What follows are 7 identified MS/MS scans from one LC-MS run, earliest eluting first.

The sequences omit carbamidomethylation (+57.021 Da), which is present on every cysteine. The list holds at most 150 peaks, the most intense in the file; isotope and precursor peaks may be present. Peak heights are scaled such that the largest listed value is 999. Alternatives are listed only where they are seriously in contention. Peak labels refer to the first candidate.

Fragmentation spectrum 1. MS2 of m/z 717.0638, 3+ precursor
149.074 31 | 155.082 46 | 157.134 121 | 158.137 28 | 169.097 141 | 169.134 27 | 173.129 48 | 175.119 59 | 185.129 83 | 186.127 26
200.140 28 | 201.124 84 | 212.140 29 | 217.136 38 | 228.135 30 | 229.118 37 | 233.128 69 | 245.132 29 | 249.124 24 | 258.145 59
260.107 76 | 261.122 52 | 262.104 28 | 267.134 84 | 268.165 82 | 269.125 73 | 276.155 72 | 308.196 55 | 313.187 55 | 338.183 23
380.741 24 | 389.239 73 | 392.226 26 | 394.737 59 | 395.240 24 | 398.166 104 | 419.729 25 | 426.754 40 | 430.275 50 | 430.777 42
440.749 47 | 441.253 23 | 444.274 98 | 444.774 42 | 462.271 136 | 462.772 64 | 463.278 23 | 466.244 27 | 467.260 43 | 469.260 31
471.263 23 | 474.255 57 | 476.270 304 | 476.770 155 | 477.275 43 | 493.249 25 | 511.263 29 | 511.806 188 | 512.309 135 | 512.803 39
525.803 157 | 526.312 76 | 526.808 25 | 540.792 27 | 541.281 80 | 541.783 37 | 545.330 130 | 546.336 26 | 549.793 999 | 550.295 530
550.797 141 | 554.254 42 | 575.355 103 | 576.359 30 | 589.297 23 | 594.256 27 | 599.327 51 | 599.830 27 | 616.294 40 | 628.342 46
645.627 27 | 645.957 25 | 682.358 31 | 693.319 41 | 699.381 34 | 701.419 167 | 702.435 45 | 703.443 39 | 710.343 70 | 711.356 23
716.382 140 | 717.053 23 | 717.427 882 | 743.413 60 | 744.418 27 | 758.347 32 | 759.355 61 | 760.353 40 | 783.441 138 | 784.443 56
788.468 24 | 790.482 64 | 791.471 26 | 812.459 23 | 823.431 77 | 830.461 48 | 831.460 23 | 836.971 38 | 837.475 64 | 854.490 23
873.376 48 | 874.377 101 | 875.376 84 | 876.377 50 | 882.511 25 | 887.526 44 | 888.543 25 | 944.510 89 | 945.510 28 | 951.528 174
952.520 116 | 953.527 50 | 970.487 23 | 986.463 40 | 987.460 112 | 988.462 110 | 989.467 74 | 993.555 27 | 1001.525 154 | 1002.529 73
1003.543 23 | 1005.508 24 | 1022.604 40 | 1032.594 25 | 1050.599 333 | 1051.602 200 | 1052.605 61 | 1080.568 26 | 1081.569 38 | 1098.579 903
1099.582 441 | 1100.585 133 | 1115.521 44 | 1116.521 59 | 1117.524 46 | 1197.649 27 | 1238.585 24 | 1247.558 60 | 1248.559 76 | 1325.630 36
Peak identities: 549.79 y11(2+); 1098.58 y11; 550.30 y11(2+) 13C; 1099.58 y11 13C; 1050.60 b10; 476.27 b9(2+); 1051.60 b10 13C; 951.53 b9; 701.42 y7; 525.80 b10(2+); 476.77 b9(2+) 13C; 1001.53 y10; 550.80 y11(2+) 13C2; 169.10 int. PA; 783.44 b7; 1100.59 y11 13C2; 545.33 y5; 398.17 int. PGNE; 575.36 int. PPLPAV; 944.51 y9; 268.17 int. PAV; 541.28 y11-NH3(2+); 269.13 int. PGN; 389.24 y3; 1002.53 y10 13C; 276.16 y2; 233.13 a2; 837.48 y17(2+) 13C; 1052.61 b10 13C2; 258.15 y2-H2O; 784.44 b7 13C; 308.20 int. PPL; 313.19 int. PSK; 261.12 b2; 599.33 y12(2+); 830.46 y8; 440.75 b8(2+); 155.08 int. PG; 467.26 b9-H2O(2+); 477.28 b9(2+) 13C2; 554.25 int. PGNEGV; 1022.60 a10; 1081.57 y11-H2O 13C; 836.97 y17(2+); 541.78 y11-NH3(2+) 13C; 576.36 int. PPLPAV 13C; 945.51 y9 13C; 540.79 y11-H2O(2+); 1197.65 y12; 599.83 y12(2+) 13C; 1080.57 y11-H2O; 392.23 b7(2+); 546.34 y5 13C; 1032.59 b10-H2O; 831.46 y8 13C; 441.25 b8(2+) 13C; 812.46 y8-H2O
Peptide matches:
* YPSKPPLPAVPGNEGVGVIEK via the M+1 peak (almost certain)
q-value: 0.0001
Observed mass: 2148.170 Da (M+1 peak)

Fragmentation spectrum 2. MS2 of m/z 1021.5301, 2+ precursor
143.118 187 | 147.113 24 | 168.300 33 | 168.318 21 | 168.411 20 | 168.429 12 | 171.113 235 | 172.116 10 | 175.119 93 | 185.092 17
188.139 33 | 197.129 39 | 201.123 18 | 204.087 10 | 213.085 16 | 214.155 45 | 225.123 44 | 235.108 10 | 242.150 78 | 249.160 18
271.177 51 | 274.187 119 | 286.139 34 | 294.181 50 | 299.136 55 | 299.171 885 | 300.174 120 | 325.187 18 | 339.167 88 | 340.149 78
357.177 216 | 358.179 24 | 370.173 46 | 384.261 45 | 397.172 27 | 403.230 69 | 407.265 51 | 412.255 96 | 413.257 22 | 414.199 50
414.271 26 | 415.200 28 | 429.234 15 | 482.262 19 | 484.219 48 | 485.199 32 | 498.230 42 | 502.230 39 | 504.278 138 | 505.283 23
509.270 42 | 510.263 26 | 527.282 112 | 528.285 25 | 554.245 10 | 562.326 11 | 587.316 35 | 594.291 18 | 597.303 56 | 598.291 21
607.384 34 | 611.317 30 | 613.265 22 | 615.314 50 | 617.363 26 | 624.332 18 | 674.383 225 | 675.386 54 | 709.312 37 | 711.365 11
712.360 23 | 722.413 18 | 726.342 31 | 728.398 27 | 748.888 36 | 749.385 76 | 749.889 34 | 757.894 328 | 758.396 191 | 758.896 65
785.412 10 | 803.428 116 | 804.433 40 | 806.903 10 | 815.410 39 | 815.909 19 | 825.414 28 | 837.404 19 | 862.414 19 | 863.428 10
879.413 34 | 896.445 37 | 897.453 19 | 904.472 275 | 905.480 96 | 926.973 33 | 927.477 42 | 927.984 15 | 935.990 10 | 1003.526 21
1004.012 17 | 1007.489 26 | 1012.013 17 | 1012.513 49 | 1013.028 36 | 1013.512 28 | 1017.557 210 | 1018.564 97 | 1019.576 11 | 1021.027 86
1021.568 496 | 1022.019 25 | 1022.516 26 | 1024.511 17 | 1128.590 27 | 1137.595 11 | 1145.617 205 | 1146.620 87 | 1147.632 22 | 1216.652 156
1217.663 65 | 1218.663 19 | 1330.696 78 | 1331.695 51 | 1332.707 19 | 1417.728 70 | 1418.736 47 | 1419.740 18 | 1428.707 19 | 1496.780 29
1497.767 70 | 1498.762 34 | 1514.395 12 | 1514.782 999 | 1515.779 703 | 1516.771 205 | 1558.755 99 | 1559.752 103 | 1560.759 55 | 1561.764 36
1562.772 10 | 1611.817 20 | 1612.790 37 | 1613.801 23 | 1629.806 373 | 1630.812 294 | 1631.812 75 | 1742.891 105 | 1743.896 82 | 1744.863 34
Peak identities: 1514.78 y14; 299.17 b3; 1515.78 y14 13C; 1629.81 y15; 757.89 y14(2+); 1630.81 y15 13C; 904.47 y8; 171.11 b2; 674.38 y6; 357.18 int. QID; 1017.56 y9; 1516.77 y14 13C2; 1145.62 y10; 758.40 y14(2+) 13C; 143.12 a2; 1216.65 y11; 504.28 y4; 300.17 b3 13C; 274.19 y2; 803.43 y7; 527.28 b5; 1742.89 y16; 1018.56 y9 13C; 412.26 b4; 905.48 y8 13C; 175.12 y1; 1146.62 y10 13C; 1021.03 precursor(2+); 1743.90 y16 13C; 242.15 int. LQ; 1330.70 y12; 749.39 y14-NH3(2+); 1631.81 y15 13C2; 1417.73 y13; 1497.77 y14-NH3; 403.23 y3; 1217.66 y11 13C; 758.90 y14(2+) 13C2; 299.14 int. PSN; 675.39 y6 13C; 271.18 a3; 1331.70 y12 13C; 1012.51 precursor-NH3(2+); 1418.74 y13 13C; 370.17 int. PSNA; 214.16 int. LQ-CO; 384.26 a4; 509.27 b5-H2O; 927.48 y17-H2O(2+) 13C; 498.23 int. PSNAQ; 804.43 y7 13C; 815.41 y15(2+); 896.45 b9; 1612.79 y15-NH3; 748.89 y14-H2O(2+); 749.89 y14-NH3(2+) 13C; 1498.76 y14-NH3 13C; 879.41 b9-NH3; 926.97 y17-H2O(2+); 611.32 int. PSNAQL; 1496.78 y14-H2O; 825.41 b8; 1128.59 y10-NH3; 617.36 y5; 528.29 b5 13C; 358.18 int. QID 13C; 1613.80 y15-NH3 13C; 505.28 y4 13C; 1147.63 y10 13C2; 413.26 b4 13C; 815.91 y15(2+) 13C; 897.45 b9 13C; 1218.66 y11 13C2; 1332.71 y12 13C2; 624.33 b6; 1419.74 y13 13C2; 1024.51 b10; 185.09 int. PS; 213.09 int. DP; 927.98 y17-H2O(2+) 13C2; 1137.60 b11; 711.37 b7; 1019.58 y9 13C2; 863.43 y16-NH3(2+); 172.12 b2 13C; 785.41 y7-H2O
Peptide matches:
* GLQIDPSNAQLTEGLTEVR via the M+1 peak (almost certain)
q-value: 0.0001
Observed mass: 2041.046 Da (M+1 peak)

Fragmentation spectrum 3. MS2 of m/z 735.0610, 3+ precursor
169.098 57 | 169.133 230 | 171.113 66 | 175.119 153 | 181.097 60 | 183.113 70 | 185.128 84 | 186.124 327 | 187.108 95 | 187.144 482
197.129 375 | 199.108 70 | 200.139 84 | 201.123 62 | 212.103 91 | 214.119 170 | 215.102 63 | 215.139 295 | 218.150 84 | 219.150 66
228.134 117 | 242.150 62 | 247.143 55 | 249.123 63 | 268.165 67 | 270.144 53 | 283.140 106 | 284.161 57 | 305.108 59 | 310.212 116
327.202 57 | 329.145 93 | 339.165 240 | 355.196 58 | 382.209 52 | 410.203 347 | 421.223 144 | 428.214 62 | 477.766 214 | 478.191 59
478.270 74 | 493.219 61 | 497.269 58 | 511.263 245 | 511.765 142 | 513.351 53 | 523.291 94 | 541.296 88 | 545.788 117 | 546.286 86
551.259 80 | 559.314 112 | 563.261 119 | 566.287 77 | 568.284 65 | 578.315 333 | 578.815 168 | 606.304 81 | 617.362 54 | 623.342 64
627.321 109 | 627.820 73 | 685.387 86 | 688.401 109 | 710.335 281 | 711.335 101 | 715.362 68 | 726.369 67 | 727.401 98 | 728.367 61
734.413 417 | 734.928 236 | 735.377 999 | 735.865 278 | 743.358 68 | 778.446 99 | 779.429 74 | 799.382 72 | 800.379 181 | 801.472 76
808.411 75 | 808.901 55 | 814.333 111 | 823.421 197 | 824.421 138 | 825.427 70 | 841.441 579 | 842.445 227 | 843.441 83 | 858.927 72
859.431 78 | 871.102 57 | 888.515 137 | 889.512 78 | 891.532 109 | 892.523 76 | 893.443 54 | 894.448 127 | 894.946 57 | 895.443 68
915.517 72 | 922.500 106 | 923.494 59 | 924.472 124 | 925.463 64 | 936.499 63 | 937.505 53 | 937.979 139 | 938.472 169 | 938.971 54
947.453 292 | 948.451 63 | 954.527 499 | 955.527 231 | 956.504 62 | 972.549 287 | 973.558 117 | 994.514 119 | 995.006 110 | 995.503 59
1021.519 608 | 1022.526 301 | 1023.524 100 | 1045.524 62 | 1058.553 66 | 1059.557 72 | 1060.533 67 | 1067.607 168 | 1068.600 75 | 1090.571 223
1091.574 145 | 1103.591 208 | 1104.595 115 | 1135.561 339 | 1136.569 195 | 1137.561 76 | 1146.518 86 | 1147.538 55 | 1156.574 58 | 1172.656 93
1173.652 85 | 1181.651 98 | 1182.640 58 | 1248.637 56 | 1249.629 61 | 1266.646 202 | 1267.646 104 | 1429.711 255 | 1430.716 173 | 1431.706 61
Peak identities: 954.53 y9-H2O; 187.14 a2; 197.13 b2-H2O; 215.14 b2; 972.55 y9; 1429.71 y12; 955.53 y9-H2O 13C; 477.77 y9-H2O(2+); 1103.59 y10; 1266.65 y11; 1430.72 y12 13C; 938.47 y17(2+) 13C; 937.98 y17(2+); 894.45 y16(2+); 994.51 y18(2+); 973.56 y9 13C; 310.21 b3-H2O; 1104.60 y10 13C; 688.40 y6; 1267.65 y11 13C; 859.43 y15(2+) 13C; 801.47 y7; 808.41 y14(2+); 478.27 y9-H2O(2+) 13C; 858.93 y15(2+); 915.52 y8; 715.36 y12(2+); 895.44 y16(2+) 13C2; 936.50 b9; 1249.63 y11-NH3; 894.95 y16(2+) 13C; 1248.64 y11-H2O; 617.36 y5; 938.97 y17(2+) 13C2; 937.51 b9 13C
Peptide matches:
* ITLSATSVYYMGNIANDLKK via the M+1 peak (highly likely)
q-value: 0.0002
Observed mass: 2202.161 Da (M+1 peak)
Likely also present: KLTDTPANLLNPTIFSEEAK/3 at m/z 734.73, with 218.15 y2; 710.34 y6; 727.40 b7; 823.42 y7; 841.44 b8; 924.47 y8; 1021.52 y9; 1067.61 b10; 1135.56 y10; 1181.65 b11

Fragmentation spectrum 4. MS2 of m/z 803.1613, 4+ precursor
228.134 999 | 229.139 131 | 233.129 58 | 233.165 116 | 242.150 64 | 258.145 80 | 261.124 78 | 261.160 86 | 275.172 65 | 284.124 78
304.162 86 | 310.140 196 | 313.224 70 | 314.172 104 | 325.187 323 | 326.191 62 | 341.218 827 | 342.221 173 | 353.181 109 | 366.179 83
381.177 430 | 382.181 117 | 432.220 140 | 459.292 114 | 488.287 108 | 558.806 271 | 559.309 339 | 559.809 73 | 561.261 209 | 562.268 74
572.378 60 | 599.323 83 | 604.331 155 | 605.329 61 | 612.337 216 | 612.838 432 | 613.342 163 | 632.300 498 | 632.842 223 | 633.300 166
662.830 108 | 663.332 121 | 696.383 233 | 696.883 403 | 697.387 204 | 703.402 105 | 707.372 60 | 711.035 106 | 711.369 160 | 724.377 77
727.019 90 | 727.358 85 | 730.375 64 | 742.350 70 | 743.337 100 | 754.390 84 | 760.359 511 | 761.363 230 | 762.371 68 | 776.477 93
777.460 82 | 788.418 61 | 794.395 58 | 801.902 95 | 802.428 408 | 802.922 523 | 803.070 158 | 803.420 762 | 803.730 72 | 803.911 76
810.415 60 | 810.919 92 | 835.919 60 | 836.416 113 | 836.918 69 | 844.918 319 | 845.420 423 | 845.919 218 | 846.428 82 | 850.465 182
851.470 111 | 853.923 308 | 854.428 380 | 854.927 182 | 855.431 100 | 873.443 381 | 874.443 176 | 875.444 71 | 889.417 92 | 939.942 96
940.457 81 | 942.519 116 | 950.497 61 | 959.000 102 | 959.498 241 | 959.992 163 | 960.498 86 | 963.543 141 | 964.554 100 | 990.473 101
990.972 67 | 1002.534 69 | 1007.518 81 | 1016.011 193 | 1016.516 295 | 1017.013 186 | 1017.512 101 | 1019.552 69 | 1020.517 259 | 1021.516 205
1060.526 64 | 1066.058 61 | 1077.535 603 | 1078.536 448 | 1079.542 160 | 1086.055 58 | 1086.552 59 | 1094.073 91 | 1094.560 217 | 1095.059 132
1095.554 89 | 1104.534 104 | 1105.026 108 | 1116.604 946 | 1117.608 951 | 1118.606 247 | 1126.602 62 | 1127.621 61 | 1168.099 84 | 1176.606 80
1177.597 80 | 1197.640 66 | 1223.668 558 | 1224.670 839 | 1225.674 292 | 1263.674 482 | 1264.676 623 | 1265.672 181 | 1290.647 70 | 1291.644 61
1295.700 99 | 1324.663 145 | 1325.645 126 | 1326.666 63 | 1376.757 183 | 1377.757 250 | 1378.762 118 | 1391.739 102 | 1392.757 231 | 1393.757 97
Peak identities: 1077.54 y9; 760.36 y6; 632.30 y5; 1078.54 y9 13C; 845.42 b16-NH3(2+); 873.44 y7; 854.43 b16(2+) 13C; 325.19 int. PLN; 844.92 y15(2+); 853.92 b16(2+); 1016.52 b19(2+) 13C; 1020.52 y8; 959.50 b18(2+) 13C; 761.36 y6 13C; 845.92 b16-NH3(2+) 13C; 1094.56 y20-H2O(2+); 561.26 y4; 1021.52 y8 13C; 1016.01 b19(2+); 1017.01 b19(2+) 13C2; 854.93 b16(2+) 13C2; 874.44 y7 13C; 633.30 y5 13C; 959.99 b18(2+) 13C2; 711.37 b13(2+); 1079.54 y9 13C2; 1324.66 b12; 432.22 y3; 1095.06 y20-H2O(2+) 13C; 663.33 b12(2+) 13C; 836.42 y15-NH3(2+); 662.83 b12(2+); 959.00 b18(2+); 1017.51 b19(2+) 13C3; 743.34 y6-NH3; 855.43 b16(2+) 13C3; 810.92 b15(2+) 13C; 1094.07 b21(2+); 1095.55 y20-H2O(2+) 13C2; 960.50 b18(2+) 13C3; 304.16 y2; 846.43 b16-NH3(2+) 13C2; 1007.52 b19-NH3(2+); 1177.60 b11-H2O; 1176.61 y10; 562.27 y4 13C; 875.44 y7 13C2; 1290.65 y11; 742.35 y6-H2O; 836.92 y15-NH3(2+) 13C; 762.37 y6 13C2; 1060.53 y9-NH3; 326.19 int. PLN 13C; 950.50 b18-NH3(2+); 1291.64 y11 13C; 835.92 y15-H2O(2+); 810.42 b15(2+); 794.40 y14(2+)
Peptide matches:
* KLDDLMATIGHEPPTSPLNVGFLQAEQER via the M+3 peak (highly likely)
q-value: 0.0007
Observed mass: 3208.616 Da (M+3 peak)

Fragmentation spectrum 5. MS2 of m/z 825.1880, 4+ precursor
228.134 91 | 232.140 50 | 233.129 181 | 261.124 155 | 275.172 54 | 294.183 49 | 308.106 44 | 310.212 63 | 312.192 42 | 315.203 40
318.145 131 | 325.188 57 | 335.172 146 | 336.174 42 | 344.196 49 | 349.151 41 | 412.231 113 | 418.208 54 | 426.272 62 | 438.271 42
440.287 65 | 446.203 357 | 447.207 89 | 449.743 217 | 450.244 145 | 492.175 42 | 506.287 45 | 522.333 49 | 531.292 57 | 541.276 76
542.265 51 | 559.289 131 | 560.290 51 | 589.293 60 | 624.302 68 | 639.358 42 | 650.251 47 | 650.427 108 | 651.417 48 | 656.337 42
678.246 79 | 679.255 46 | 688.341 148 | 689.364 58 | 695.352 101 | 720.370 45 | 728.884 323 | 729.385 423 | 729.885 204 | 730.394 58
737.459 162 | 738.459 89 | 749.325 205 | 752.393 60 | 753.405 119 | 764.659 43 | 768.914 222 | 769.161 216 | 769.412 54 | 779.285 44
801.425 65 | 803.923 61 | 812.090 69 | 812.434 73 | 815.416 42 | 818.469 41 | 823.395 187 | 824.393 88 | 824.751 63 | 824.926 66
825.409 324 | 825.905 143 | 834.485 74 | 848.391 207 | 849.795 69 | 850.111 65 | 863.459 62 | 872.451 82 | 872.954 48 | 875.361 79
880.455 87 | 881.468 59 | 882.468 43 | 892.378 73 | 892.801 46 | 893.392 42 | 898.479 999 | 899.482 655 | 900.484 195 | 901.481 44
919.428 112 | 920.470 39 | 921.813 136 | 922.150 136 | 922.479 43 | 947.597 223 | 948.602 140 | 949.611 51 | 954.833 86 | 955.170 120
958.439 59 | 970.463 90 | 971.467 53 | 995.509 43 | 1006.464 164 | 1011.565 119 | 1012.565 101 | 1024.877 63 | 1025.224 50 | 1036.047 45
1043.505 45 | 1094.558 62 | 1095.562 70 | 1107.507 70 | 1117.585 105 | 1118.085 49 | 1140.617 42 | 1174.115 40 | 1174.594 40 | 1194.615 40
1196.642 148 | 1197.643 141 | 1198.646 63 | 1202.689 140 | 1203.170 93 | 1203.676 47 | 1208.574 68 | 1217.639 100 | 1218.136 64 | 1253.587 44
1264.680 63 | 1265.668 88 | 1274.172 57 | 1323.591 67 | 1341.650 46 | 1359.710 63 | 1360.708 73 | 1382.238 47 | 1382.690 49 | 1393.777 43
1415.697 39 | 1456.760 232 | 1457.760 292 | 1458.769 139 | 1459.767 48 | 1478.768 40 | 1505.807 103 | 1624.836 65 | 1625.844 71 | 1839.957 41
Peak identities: 898.48 y8; 899.48 y8 13C; 729.39 y13(2+) 13C; 446.20 int. PYGQ; 728.88 y13(2+); 1457.76 y13 13C; 1456.76 y13; 449.74 y8(2+); 729.89 y13(2+) 13C2; 900.48 y8 13C2; 688.34 y6; 1196.64 y11; 450.24 y8(2+) 13C; 1197.64 y11 13C; 1458.77 y13 13C2; 318.15 int. PYG; 559.29 int. PYGQL; 1011.57 y9; 412.23 y4; 695.35 int. PIFEHA; 1012.57 y9 13C; 447.21 int. PYGQ 13C; 875.36 b7-NH3; 541.28 y5; 1360.71 y12 13C; 892.38 b7; 440.29 int. IKPT; 801.43 y7; 1359.71 y12; 1198.65 y11 13C2; 426.27 int. PSIK; 275.17 y3; 560.29 int. PYGQL 13C; 294.18 int. PTL-H2O; 344.20 b3-H2O; 522.33 int. PTLPI; 1459.77 y13 13C3; 506.29 y9(2+); 720.37 y13-NH3(2+); 901.48 y8 13C3; 312.19 int. PTL; 492.18 int. FDDN; 656.34 int. PIPYGQ; 349.15 int. YGQ
Peptide matches:
* ITFDDNWPSIKPTLPIPYGQLPIFEHAGK via the M+3 peak (highly likely)
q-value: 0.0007
Observed mass: 3296.723 Da (M+3 peak)

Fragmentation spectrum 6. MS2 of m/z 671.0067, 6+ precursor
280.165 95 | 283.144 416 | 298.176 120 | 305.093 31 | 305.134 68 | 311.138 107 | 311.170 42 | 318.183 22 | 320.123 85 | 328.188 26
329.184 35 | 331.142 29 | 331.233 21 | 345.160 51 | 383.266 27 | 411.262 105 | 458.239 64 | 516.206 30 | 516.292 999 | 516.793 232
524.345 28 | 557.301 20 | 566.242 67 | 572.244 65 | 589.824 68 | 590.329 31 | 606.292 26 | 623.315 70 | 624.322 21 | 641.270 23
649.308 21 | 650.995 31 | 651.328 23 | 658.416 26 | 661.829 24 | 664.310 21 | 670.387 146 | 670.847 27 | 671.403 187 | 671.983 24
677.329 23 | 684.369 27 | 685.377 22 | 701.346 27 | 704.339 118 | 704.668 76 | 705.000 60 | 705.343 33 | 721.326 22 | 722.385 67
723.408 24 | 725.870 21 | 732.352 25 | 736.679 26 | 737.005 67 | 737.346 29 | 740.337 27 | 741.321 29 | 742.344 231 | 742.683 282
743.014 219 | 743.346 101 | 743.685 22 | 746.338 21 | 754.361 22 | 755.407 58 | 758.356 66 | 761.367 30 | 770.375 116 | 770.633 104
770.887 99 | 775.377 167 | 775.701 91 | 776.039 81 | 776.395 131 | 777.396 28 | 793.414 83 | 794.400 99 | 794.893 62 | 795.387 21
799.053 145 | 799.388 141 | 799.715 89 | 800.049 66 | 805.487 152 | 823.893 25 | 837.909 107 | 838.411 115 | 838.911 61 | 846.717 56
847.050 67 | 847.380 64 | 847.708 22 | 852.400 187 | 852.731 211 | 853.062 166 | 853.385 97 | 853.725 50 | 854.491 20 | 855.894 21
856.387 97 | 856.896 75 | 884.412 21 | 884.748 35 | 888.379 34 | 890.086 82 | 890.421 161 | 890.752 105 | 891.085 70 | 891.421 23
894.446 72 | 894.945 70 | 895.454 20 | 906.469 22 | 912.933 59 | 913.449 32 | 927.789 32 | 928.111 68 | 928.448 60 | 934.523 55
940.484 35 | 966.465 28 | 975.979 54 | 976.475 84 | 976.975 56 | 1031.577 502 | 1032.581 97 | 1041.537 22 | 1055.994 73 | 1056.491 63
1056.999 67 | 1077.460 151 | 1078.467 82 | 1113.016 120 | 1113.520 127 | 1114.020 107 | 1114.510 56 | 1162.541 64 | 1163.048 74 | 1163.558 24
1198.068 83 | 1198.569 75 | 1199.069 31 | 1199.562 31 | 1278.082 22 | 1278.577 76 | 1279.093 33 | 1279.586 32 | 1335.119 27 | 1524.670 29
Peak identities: 742.68 y18(3+) 13C; 742.34 y18(3+); 743.01 y18(3+) 13C2; 852.73 y21(3+) 13C; 852.40 y21(3+); 775.38 y19(3+); 853.06 y21(3+) 13C2; 890.42 y22(3+) 13C; 799.05 y20(3+); 799.39 y20(3+) 13C; 776.40 b7-NH3; 1113.52 y18(2+) 13C; 298.18 int. PSI; 1113.02 y18(2+); 704.34 y17(3+); 838.41 y14(2+) 13C; 1114.02 y18(2+) 13C2; 837.91 y14(2+); 890.75 y22(3+) 13C2; 411.26 int. PSII; 743.35 y18(3+) 13C3; 794.40 y13(2+); 280.17 int. PSI-H2O; 799.72 y20(3+) 13C2; 976.48 y16(2+) 13C; 793.41 b7; 1198.07 y20(2+); 890.09 y22(3+); 704.67 y17(3+) 13C; 1278.58 y21(2+) 13C; 1198.57 y20(2+) 13C; 1163.05 y19(2+) 13C; 1055.99 y17(2+); 894.45 y15(2+); 891.09 y22(3+) 13C3; 623.32 b5; 894.95 y15(2+) 13C; 1057.00 y17(2+) 13C2; 722.39 b6; 800.05 y20(3+) 13C3; 458.24 b4-H2O; 1162.54 y19(2+); 1056.49 y17(2+) 13C; 838.91 y14(2+) 13C2; 705.00 y17(3+) 13C2; 976.98 y16(2+) 13C2; 975.98 y16(2+); 345.16 int. LCA; 311.17 b3-H2O; 940.48 b8; 329.18 b3; 927.79 y23(3+); 1199.07 y20(2+) 13C2; 1199.56 y20(2+) 13C3; 651.00 y16(3+); 331.14 int. CAV; 777.40 b7-NH3 13C; 524.35 int. PSIIL; 684.37 int. PSIILC; 606.29 b5-NH3; 661.83 y11(2+); 1163.56 y19(2+) 13C2; 651.33 y16(3+) 13C; 685.38 int. PSIILC 13C; 1278.08 y21(2+); 1041.54 y8; 318.18 int. FVA; 725.87 y12(2+); 624.32 b5 13C; 895.45 y15(2+) 13C2
Peptide matches:
* NLTFFVAFPSIILCAVNCYLSHQSGHHERPEFVK via the M+3 peak (almost certain)
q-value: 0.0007
Observed mass: 4019.997 Da (M+3 peak)

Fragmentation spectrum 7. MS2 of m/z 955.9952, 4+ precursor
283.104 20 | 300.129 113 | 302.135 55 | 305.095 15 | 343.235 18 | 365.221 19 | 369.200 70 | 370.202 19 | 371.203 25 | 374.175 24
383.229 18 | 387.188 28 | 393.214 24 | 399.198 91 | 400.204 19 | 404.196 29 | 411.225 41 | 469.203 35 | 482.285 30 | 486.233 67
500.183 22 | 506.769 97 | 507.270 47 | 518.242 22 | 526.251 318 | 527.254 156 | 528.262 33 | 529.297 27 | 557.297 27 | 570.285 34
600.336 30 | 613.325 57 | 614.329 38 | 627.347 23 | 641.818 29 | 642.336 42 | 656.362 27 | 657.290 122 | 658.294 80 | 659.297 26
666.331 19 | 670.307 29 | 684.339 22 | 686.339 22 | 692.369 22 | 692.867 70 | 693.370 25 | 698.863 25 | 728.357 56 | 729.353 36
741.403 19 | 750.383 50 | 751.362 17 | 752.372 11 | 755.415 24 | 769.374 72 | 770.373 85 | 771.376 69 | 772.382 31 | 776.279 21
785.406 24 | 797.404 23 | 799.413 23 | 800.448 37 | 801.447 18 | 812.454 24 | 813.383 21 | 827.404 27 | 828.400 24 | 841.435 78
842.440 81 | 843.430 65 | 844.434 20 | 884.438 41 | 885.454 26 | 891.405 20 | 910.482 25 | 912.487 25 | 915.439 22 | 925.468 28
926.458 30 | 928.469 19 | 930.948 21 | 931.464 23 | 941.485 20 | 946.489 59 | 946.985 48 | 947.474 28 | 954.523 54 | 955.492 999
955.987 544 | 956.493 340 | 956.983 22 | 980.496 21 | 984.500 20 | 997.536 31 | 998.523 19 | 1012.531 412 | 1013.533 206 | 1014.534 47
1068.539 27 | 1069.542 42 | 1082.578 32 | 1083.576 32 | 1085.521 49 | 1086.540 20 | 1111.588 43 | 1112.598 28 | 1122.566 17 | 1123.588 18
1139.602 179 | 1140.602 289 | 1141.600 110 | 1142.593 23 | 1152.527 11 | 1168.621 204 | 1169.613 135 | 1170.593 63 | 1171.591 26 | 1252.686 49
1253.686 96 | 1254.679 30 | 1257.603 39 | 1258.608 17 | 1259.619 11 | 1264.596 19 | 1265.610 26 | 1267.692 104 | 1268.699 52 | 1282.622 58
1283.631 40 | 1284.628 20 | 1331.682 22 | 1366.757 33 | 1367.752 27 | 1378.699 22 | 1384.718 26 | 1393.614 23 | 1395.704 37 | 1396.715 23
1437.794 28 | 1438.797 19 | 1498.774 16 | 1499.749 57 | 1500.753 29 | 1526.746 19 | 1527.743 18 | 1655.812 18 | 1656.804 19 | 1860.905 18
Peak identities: 1012.53 y10; 1013.53 y10 13C; 1168.62 y12; 300.13 b3; 1267.69 y13; 506.77 y10(2+); 399.20 b4; 486.23 b5; 1282.62 b12; 1268.70 y13 13C; 1014.53 y10 13C2; 507.27 y10(2+) 13C; 1111.59 y11; 1283.63 b12 13C; 1395.70 b13; 800.45 y8; 469.20 b5-NH3; 1366.76 y14; 600.34 y6; 926.46 b9; 1437.79 y15; 1112.60 y11 13C; 387.19 int. GITD; 529.30 y5; 1367.75 y14 13C; 1265.61 b12-NH3; 371.20 a4; 374.18 int. IME; 1396.72 b13 13C; 1378.70 b13-NH3; 684.34 b7; 813.38 b8; 283.10 b3-NH3; 941.49 y36(4+); 1284.63 b12 13C2; 1264.60 b12-H2O; 1656.80 b15 13C; 1526.75 b14; 400.20 b4 13C; 666.33 b7-H2O; 1438.80 y15 13C; 801.45 y8 13C; 1655.81 b15; 1527.74 b14 13C; 343.24 y3; 1152.53 b11-NH3
Peptide matches:
* GNQVSPTELENLIMEIEGITDVAVVGVPDSLAGEVPK via the M+1 peak (almost certain)
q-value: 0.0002
Observed mass: 3819.952 Da (M+1 peak)

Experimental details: This one is from Psylliodes chrysocephalus. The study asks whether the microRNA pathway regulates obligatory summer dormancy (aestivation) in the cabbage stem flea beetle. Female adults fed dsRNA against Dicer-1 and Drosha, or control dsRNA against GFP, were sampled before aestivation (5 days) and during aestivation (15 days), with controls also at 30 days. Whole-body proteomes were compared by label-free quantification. Recorded for this sample: material: whole body, adult females (pool of 4). The digest was prepared with trypsin. MS/MS on Q Exactive, fragmentation by HCD.